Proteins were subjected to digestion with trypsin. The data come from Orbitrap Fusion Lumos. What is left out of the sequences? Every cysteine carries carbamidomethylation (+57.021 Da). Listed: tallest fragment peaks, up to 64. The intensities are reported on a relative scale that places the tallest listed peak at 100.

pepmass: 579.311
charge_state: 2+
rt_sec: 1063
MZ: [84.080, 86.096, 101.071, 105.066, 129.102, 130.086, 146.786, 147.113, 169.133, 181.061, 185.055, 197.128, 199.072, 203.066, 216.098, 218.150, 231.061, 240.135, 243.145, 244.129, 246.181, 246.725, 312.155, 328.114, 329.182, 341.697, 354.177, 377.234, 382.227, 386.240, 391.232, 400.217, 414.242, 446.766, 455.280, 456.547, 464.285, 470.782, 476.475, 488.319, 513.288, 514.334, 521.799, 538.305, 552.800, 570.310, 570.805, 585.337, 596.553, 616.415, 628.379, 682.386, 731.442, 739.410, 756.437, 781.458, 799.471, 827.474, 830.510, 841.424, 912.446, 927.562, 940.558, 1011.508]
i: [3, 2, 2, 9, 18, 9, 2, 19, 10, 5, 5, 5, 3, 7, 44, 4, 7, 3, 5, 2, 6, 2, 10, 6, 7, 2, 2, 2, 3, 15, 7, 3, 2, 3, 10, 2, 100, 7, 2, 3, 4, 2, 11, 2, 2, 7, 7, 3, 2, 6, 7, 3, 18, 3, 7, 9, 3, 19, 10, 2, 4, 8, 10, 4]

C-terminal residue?
Lysine, written K.

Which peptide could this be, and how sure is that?
DDPVDKNKVK
Posterior probability: 99%

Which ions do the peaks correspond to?
immonium K-NH3 84.080
y1-H2O 129.102
y1-NH3 130.086
y1 147.113
internal PV-CO 169.133
internal PV 197.128
a2 203.066
b2 231.061
internal KN 243.145
internal DK 244.129
y2 246.181
internal DPV 312.155
b3 328.114
y8-H2O 2+ 455.280
y8 2+ 464.285
y4 488.319
y9-NH3 2+ 513.288
y9 2+ 521.799
precursor-H2O 2+ 570.310
y5 616.415
internal PVDKNK 682.386
y6 731.442
y7 830.510
b8 912.446
y8 927.562
b9 1011.508
Likely also present: SQLAQNKPAAK, charge 2, m/z 578.33; its peaks: b2 216.098, y2 218.150, b3 329.182, y4 386.240, b4 400.217, y5 514.334, y6 628.379, y7 756.437, y8 827.474, y9 940.558